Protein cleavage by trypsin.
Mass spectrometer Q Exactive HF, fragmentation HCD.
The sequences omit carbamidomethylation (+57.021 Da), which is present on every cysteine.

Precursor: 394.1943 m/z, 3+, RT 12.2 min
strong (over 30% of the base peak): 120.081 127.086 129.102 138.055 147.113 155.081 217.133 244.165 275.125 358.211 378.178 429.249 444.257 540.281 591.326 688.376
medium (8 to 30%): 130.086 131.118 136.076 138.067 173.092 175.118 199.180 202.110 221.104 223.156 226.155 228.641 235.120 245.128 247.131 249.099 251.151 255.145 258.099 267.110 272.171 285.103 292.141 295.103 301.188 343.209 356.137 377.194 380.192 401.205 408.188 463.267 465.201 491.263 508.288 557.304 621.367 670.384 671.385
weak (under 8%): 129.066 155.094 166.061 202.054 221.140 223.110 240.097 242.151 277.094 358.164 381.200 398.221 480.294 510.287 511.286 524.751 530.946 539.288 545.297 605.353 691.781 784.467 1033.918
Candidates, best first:
1. AM[Oxidation]HHPFTAPR	99%
PTMs: oxidation on M2 | Elemental formula: C52H77N17O13S | Theoretical neutral mass: 1179.5607 Da | Precursor mass error: +0.3 ppm | Share of listed intensity explained: 24% | Bonds covered: 7 of 9 | Residues the ladder does not order: A1-H3
Annotation: 175.118 is y1, 272.171 is y2, 343.209 is y3, 444.257 is y4, 591.326 is y5, 688.376 is y6, 356.137 is b3, 255.145 is y2-NH3, 155.081 is b2-CH4SO, 292.141 is b3-CH4SO, 120.081 is imm F
Probably co-isolated: KEHILQAGGPK (3+, m/z 393.23): 147.113 is y1, 244.165 is y2, 301.188 is y3, 358.211 is y4, 429.249 is y5, 508.288 is b4, 557.304 is y6, 621.367 is b5, 670.384 is y7